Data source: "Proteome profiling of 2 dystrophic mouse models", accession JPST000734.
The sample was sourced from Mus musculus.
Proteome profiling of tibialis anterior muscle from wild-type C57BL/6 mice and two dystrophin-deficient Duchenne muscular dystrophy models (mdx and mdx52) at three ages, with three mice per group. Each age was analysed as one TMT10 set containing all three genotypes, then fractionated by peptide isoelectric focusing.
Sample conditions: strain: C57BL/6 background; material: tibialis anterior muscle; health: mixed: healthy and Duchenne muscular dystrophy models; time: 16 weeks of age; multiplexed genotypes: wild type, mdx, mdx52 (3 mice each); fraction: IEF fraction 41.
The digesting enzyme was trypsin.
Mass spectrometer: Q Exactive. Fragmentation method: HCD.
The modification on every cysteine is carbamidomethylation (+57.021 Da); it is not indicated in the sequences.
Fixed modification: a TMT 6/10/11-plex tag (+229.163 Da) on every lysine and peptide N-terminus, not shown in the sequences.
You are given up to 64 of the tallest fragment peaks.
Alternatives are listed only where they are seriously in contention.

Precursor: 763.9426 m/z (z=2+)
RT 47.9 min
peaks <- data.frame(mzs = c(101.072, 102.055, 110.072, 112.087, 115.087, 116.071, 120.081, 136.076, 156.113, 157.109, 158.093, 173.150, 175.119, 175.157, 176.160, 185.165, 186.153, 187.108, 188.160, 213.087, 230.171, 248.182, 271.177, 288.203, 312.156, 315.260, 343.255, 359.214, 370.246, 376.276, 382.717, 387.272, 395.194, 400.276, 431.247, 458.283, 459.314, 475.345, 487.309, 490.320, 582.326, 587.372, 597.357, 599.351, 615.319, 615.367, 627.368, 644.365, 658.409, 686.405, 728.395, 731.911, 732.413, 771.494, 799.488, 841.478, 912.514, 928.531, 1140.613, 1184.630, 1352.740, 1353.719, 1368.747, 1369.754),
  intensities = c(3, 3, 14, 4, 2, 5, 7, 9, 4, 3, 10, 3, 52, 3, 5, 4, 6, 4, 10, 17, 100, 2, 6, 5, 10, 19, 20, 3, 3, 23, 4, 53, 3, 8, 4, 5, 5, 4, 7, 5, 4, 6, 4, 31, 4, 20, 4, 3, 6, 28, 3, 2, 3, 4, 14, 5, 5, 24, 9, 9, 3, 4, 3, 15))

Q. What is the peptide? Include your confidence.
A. LGSQAIEPDVLR
Match confidence: very high, 99%

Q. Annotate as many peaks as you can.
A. 175.119 y1; 288.203 y2; 387.272 y3; 599.351 y5; 728.395 y6; 841.478 y7; 912.514 y8; 1184.630 y11; 343.255 b1; 400.276 b2; 487.309 b3; 615.367 b4; 686.405 b5; 799.488 b6; 928.531 b7; 1140.613 b9; 157.109 y1-H2O; 158.093 y1-NH3; 271.177 y2-NH3; 370.246 y3-NH3; 582.326 y5-NH3; 597.357 b4-H2O; 315.260 a1; 459.314 a3; 587.372 a4; 658.409 a5; 771.494 a6; 213.087 internal-PD; 312.156 internal-PDV; 101.072 Q immonium; 102.055 E immonium; 112.087 R-NH3 immonium; 230.171 whole tag

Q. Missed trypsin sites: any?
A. None.

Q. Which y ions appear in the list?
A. y1, y2, y3, y5, y6, y7, y8 and y11.